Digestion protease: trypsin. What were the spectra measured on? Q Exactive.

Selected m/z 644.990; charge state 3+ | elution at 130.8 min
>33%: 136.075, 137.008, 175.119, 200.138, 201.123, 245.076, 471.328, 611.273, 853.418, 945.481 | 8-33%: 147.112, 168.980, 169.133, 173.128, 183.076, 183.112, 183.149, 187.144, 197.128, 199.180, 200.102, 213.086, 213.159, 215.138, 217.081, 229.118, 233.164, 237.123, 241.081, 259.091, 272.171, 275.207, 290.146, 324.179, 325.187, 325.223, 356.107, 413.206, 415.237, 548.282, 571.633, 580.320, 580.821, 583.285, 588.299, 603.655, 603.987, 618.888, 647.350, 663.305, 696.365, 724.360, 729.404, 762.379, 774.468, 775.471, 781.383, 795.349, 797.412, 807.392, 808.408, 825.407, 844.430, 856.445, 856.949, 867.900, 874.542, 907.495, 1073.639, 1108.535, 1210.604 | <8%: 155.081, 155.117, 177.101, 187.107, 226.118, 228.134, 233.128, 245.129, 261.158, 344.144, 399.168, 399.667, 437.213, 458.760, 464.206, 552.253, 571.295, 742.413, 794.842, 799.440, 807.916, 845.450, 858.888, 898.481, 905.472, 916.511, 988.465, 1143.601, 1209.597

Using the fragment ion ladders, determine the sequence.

A neutral mass of 1931.948 Da follows from the precursor at m/z 644.990 with charge 3+.

Start at 19.018 (water plus a proton) and follow the y series from the C-terminus:
y1 147.112: +128.094 = K
y2 275.207: +128.095 = K
y4 471.328: +196.121 = maybe P + V; order not shown
y6 729.404: +258.076 = a mass that would fit E + E
y7 844.430: +115.026 = D
y8 945.481: +101.051 = T
y9 1108.535: +163.054 = Y
y10 1209.597: +101.062 = T
MH+ minus the last y ion: 723.36 = a stretch that the mass alone does not identify

The b-ion series, read from the N-terminus, with a start of 1.007 (one proton):
b? 464.206: +463.199 = a stretch that the mass alone does not identify
b? 611.273: +147.067 = F
b? 724.360: +113.087 = L/I
b? 825.407: +101.047 = T
b? 988.465: +163.058 = Y

Partial sequence: <463.199>FLTYTD<258.076><196.121>KK. L is written for L/I.

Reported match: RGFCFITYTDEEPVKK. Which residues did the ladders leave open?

463.199: RGFC, 463.200 by calculation
258.076: EE, 258.085 by calculation
196.121: PV, 196.121 by calculation
Whole peptide: calculated 1931.945 Da, measured 1931.948.

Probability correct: 0.99
Assignments: y1 = 147.112; y2 = 275.207; y4 = 471.328; y6 = 729.404; y7 = 844.430; y8 = 945.481; y9 = 1108.535; y10 = 1209.597; b4 = 464.206; b5 = 611.273; b6 = 724.360; b7 = 825.407; b7(2+) = 413.206; b8 = 988.465; b7-18 = 807.392; a6 = 696.365; a7 = 797.412; internal-PVK = 325.223; Y immonium = 136.075